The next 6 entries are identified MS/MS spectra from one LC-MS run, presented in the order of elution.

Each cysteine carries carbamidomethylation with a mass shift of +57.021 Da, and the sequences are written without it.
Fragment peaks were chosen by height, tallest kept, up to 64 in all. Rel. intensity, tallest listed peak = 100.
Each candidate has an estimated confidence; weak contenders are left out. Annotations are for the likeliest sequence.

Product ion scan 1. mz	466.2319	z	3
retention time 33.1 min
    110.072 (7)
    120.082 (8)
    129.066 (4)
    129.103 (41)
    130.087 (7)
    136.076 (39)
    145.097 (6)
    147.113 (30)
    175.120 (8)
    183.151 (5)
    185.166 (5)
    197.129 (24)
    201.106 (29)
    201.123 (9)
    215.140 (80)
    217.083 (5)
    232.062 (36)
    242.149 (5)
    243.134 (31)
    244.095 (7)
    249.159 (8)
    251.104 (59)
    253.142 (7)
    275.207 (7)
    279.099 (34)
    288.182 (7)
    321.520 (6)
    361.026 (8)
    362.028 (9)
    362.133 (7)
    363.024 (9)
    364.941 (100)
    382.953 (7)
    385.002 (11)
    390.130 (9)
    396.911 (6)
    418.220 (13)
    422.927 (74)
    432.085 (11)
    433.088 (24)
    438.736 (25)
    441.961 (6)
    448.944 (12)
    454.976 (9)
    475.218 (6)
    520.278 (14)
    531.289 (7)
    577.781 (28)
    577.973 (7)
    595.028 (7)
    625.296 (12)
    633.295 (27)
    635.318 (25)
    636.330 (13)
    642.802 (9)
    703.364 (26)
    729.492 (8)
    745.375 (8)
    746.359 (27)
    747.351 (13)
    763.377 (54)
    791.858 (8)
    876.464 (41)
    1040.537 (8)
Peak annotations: 147.113 [y1 +K], 275.207 [y2 +K], 635.318 [y5 +DNM], 763.377 [y6 +Q], 876.464 [y7 +I], 438.736 [y7^2+], 577.781 [y9^2+ +N(deam)Y], 243.134 [b2 +LE], 129.103 [y1-H2O], 130.087 [y1-NH3], 745.375 [y6-H2O], 746.359 [y6-NH3], 633.295 [y10-H2O^2+], 215.140 [a2], 136.076 [Y immonium]
Putative IDs:
1) LEN(deam)YIQDNMKK | 0.99

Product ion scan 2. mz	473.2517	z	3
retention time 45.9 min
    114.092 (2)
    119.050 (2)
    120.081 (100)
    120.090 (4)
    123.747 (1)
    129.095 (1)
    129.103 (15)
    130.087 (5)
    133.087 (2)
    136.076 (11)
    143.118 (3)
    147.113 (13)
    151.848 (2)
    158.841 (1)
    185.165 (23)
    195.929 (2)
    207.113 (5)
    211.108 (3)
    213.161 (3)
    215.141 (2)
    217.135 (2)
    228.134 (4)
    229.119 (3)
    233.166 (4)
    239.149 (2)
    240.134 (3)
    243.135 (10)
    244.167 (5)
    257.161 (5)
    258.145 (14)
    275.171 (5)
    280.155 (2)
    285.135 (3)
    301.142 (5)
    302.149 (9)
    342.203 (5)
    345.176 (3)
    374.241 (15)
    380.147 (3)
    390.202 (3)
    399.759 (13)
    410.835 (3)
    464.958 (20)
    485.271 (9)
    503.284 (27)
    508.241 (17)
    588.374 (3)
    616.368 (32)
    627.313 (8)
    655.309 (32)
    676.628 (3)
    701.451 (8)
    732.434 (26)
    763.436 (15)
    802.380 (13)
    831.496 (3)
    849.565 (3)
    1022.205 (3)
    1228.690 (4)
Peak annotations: 147.113 [y1 +K], 275.171 [y2 +Q], 374.241 [y3 +V], 503.284 [y4 +E], 616.368 [y5 +L], 763.436 [y6 +F], 345.176 [b3 +KTD], 508.241 [b4 +Y], 655.309 [b5 +F], 802.380 [b6 +F], 129.103 [y1-H2O], 130.087 [y1-NH3], 257.161 [y2-H2O], 258.145 [y2-NH3], 485.271 [y4-H2O], 627.313 [b10-H2O^2+], 211.108 [int EV-H2O], 215.141 [int LE-CO], 228.134 [int VQ], 229.119 [int EV], 243.135 [int LE], 342.203 [int LEV], 380.147 [int TDY], 390.202 [int FLE], 120.081 [F immonium], 136.076 [Y immonium]
Putative IDs:
1) KTDYFFLEVQK | 0.99

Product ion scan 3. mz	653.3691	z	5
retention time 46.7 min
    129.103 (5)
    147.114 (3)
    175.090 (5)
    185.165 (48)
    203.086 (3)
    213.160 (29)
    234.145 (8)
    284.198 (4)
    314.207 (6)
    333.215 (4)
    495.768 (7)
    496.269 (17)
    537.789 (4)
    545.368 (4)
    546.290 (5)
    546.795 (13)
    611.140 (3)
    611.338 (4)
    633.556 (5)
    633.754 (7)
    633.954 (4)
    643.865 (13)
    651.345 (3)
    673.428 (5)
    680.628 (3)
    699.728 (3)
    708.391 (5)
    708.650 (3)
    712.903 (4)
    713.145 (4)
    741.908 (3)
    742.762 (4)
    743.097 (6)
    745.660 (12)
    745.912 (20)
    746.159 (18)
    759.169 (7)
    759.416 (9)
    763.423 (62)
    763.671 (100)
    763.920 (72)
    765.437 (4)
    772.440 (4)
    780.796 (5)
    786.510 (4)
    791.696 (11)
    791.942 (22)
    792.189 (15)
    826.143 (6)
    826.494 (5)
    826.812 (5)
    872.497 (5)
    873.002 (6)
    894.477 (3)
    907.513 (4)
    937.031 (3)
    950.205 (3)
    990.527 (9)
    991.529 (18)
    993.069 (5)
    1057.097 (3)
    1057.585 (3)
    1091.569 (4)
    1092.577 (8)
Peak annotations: 147.114 [y1 +K], 234.145 [y2 +S], 333.215 [y3 +V], 545.368 [y5 +VL], 673.428 [y6 +Q], 786.510 [y7 +L], 643.865 [y11^2+], 708.391 [y12^2+ +E], 772.440 [y13^2+ +K], 872.497 [y15^2+ +SI], 993.069 [y17^2+ +LQ], 1057.097 [y18^2+ +Q], 742.762 [y19^3+ +I], 826.143 [y21^3+ +HI], 950.205 [y24^3+ +EDK], 633.556 [y27^5+ +LAM], 213.160 [b2 +VL], 284.198 [b3 +A], 129.103 [y1-H2O], 763.920 [y13-NH3^2+], 185.165 [a2], 175.090 [int AM-CO], 203.086 [int AM], 633.754 [y27^5+ 13C], 633.954 [y27^5+ 13C2], 743.097 [y19^3+ 13C], 873.002 [y15^2+ 13C]
Putative IDs:
1) VLAMEDKHIIQLQSIKEEKDQLQVLVSK | 0.99

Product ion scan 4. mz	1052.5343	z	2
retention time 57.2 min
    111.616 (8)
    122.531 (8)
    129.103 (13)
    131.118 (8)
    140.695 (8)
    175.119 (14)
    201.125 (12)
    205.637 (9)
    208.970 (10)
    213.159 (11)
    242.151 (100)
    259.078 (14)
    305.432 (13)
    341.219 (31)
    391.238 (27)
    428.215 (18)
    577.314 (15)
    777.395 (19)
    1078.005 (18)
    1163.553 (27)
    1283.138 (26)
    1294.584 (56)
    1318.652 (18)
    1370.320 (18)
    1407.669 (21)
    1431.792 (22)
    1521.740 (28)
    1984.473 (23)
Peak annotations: 391.238 [y3 +LMK], 577.314 [y4 +W], 1163.553 [y9], 1294.584 [y10 +M], 1407.669 [y11 +I], 1521.740 [y12 +N], 242.151 [b2 +LQ], 341.219 [b3 +V], 129.103 [y1-H2O], 213.159 [int VL]
Putative IDs:
1) LQVLENIMENNTQWLMK | 0.99

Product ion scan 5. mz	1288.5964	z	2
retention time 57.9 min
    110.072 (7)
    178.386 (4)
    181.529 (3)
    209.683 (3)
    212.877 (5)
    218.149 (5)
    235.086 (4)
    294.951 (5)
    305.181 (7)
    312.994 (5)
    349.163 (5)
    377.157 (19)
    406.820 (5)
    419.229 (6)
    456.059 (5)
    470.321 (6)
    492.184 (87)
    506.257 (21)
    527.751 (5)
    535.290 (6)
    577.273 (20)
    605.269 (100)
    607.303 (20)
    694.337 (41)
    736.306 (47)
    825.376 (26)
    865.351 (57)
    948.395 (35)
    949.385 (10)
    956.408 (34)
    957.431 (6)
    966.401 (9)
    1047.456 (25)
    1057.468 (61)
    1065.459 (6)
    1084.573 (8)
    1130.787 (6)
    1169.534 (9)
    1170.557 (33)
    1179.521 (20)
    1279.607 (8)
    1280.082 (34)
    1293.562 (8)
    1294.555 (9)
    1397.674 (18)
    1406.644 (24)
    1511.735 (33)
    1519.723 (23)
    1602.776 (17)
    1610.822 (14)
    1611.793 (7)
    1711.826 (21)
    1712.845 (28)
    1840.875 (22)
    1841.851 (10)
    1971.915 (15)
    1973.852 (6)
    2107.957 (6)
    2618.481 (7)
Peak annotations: 218.149 [y2 +AK], 305.181 [y3 +S], 419.229 [y4 +N], 506.257 [y5 +S], 607.303 [y6 +T], 694.337 [y7 +S], 825.376 [y8 +M], 956.408 [y9 +M], 1057.468 [y10 +T], 1170.557 [y11 +L], 1397.674 [y13 +NL], 1511.735 [y14 +N], 1711.826 [y16 +TV], 1840.875 [y17 +E], 1971.915 [y18 +M], 377.157 [b3 +(pyro)-QQH], 492.184 [b4 +D], 605.269 [b5 +L], 736.306 [b6 +M], 865.351 [b7 +E], 966.401 [b8 +T], 1065.459 [b9 +V], 1179.521 [b10 +N], 1293.562 [b11 +N], 1406.644 [b12 +L], 1519.723 [b13 +L], 577.273 [y11-NH3^2+], 948.395 [b8-H2O], 949.385 [b8-NH3], 1047.456 [b9-H2O], 1602.776 [b14-H2O], 349.163 [a3], 1280.082 [prec-NH3^2+], 110.072 [H immonium], 1294.555 [b11 13C]
Putative IDs:
1) (pyro)-QQHDLMETVNNLLTMMSTSNSAK | 0.99

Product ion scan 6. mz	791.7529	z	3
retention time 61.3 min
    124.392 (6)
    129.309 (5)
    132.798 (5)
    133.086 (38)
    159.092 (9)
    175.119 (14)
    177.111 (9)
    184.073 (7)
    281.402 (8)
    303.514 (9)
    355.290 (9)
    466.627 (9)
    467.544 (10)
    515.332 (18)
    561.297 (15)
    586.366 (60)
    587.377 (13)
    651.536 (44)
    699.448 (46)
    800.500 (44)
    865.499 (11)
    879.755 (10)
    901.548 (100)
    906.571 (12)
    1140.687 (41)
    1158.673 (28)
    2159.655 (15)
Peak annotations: 175.119 [y1 +R], 515.332 [y4 +NIL], 586.366 [y5 +A], 699.448 [y6 +L], 800.500 [y7 +T], 901.548 [y8 +T], 1158.673 [y11 +GTV], 1140.687 [y11-H2O], 159.092 [W immonium]
Putative IDs:
1) GLSWSVGGDENIGTVTTLANILR | 0.90

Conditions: Sampled organism(s): Homo sapiens. The digest was prepared with trypsin. Precursor fragmentation: HCD.